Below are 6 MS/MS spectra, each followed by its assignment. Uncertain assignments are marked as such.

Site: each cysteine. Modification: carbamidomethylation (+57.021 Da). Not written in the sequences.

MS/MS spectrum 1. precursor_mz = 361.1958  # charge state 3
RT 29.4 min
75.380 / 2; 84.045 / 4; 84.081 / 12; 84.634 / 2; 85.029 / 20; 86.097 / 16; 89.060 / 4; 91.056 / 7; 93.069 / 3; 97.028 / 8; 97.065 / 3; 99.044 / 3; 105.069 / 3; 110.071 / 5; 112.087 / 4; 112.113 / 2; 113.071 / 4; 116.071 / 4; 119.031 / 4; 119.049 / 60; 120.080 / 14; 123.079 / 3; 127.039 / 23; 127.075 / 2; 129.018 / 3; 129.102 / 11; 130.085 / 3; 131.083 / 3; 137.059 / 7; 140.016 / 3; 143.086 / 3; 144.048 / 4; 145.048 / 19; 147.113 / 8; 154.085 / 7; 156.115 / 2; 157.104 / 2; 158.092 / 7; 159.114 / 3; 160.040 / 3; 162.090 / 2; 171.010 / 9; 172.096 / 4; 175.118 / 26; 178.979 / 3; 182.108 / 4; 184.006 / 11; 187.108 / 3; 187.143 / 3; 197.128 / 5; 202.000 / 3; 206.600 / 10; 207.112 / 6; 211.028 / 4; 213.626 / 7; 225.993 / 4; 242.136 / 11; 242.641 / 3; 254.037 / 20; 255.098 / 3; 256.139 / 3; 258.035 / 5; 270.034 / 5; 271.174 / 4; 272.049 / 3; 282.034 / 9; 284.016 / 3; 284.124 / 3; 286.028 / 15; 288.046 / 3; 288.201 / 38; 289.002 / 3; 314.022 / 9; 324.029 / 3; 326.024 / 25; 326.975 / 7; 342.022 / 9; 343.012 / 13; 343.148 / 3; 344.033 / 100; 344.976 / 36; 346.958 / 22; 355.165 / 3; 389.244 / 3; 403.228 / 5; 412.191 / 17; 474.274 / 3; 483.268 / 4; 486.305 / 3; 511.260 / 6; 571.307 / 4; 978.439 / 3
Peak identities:
mz,ion
84.05,b1
86.10,imm(L/I)
112.09,imm(R-NH3)
113.07,a2
158.09,y1-NH3
175.12,y1
206.60,b4++
271.17,y2-NH3
288.20,y2
403.23,y3
412.19,b4
483.27,a5
511.26,b5
Sequences that fit:
#1 (+26)-GGDRVPADLR, 0.70

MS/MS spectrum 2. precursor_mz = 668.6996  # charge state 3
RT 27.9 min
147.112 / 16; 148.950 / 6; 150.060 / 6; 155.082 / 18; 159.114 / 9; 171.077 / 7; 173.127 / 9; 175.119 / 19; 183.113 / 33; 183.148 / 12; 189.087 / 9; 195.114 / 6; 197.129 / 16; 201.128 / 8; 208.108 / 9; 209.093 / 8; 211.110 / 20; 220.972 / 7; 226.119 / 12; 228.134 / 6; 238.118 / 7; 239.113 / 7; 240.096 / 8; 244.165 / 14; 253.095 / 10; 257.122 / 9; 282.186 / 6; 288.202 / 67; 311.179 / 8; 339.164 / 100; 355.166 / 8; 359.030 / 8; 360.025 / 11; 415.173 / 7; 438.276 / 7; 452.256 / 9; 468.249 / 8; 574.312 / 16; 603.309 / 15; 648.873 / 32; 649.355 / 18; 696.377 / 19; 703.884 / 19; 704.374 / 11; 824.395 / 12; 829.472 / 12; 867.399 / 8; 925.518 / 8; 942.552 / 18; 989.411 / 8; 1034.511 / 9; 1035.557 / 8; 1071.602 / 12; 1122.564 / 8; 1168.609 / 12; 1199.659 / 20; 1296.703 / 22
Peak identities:
mz,ion
147.11,y1
211.11,b2-NH3
228.13,b2
311.18,int. RPG
339.16,b3-NH3
574.31,y6
704.37,y14++
829.47,y8
925.52,y9-NH3
942.55,y9
1071.60,y10
1199.66,y12
1296.70,y13
Sequences that fit:
#1 QVQLQQ(-nh3)PGAELVRPGSSVK, 0.30
#2 QVQLQ(-nh3)QPGAELVRPGSSVK, 0.05

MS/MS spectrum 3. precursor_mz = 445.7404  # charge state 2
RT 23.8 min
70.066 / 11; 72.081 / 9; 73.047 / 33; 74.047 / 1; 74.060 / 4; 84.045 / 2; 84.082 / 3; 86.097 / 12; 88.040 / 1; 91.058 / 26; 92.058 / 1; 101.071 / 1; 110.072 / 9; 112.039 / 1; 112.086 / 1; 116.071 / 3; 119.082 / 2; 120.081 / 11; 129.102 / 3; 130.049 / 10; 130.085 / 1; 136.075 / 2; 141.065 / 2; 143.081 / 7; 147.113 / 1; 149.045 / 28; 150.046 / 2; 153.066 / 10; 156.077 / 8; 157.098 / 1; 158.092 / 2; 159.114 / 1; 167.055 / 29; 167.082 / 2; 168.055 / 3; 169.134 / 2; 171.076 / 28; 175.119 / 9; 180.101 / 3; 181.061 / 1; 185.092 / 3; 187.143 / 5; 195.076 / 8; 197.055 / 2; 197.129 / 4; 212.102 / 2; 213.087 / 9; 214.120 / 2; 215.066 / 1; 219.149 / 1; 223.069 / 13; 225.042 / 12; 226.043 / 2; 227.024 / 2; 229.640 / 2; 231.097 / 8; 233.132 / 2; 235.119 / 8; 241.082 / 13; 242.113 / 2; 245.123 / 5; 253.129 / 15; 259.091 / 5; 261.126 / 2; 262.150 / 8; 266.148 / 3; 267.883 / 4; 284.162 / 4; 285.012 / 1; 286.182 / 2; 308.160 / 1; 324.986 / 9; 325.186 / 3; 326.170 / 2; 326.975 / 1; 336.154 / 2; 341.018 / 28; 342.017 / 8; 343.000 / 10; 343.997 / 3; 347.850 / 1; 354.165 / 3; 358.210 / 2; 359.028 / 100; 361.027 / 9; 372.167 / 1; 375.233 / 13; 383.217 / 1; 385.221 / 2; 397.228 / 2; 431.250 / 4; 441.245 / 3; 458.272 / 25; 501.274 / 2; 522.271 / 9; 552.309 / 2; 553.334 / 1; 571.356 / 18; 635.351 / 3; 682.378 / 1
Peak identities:
mz,ion
70.07,imm(P)
72.08,imm(V)
86.10,imm(L/I)
110.07,imm(H)
143.08,a2
153.07,b2-H2O
156.08,y1
171.08,b2
214.12,a3
235.12,y2-H2O
242.11,b3
253.13,y2
325.19,y6++
552.31,y5
Sequences that fit:
#1 (+26)-SGAPSVLPH, 0.45

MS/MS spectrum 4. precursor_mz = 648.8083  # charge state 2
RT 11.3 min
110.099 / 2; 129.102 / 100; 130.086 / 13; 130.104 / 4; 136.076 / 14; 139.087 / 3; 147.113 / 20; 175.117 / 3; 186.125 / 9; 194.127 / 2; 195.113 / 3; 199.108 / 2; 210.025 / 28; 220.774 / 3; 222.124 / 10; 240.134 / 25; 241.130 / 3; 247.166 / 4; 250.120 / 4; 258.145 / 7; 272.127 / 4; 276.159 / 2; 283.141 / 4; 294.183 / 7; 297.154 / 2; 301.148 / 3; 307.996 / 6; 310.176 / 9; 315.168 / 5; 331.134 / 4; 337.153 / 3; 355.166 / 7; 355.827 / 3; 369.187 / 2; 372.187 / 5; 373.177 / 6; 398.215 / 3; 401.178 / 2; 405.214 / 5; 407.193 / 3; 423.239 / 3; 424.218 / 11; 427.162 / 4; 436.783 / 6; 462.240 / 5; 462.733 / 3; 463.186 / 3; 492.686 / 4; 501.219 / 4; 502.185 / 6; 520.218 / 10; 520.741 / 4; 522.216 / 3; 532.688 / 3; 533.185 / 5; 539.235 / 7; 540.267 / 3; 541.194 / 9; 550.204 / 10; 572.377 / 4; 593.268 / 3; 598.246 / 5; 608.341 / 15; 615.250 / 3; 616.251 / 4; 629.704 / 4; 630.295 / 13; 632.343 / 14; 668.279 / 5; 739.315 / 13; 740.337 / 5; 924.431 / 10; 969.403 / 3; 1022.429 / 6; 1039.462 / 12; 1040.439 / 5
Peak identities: no assignments
Sequences that fit: unidentified

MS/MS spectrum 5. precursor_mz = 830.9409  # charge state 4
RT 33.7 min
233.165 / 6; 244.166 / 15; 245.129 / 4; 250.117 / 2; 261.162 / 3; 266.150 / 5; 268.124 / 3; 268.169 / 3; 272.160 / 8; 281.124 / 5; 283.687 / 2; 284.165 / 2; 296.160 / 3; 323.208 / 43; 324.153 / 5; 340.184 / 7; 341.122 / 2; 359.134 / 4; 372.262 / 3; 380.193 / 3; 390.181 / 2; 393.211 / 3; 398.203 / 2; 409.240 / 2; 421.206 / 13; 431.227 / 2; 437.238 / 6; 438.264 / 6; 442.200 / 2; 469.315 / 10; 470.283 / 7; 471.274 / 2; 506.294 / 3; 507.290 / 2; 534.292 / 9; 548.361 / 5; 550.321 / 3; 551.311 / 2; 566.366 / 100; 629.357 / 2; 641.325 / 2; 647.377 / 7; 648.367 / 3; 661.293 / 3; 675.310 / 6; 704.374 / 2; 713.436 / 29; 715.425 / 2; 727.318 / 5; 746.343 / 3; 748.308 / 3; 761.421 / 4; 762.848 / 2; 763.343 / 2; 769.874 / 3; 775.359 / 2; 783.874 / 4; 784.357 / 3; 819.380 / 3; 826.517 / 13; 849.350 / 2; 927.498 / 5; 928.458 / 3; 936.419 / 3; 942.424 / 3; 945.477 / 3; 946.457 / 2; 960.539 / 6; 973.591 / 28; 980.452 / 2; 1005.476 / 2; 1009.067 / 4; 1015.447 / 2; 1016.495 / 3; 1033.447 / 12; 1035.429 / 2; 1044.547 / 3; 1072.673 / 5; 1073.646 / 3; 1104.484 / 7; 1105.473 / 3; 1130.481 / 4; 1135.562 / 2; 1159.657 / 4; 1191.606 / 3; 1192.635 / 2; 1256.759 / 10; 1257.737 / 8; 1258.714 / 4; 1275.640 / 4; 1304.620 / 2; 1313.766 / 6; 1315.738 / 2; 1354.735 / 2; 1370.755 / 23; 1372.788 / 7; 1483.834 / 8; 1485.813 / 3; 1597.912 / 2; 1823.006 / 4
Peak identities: no assignments
Sequences that fit: unassigned

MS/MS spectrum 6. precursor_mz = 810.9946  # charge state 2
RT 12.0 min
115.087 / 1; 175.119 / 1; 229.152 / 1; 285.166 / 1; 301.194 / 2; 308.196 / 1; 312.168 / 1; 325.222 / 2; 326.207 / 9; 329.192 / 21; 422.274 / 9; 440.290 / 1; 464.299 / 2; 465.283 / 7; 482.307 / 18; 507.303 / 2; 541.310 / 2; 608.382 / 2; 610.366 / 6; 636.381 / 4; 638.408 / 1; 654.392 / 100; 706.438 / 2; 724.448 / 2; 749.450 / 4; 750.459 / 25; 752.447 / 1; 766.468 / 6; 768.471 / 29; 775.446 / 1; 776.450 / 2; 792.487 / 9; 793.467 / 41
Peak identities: no assignments
Sequences that fit: unknown

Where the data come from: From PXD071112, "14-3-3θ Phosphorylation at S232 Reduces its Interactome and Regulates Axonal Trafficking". organism=Mus musculus. The protease used was trypsin. Fragmentation: HCD; instrument: LTQ Orbitrap Velos.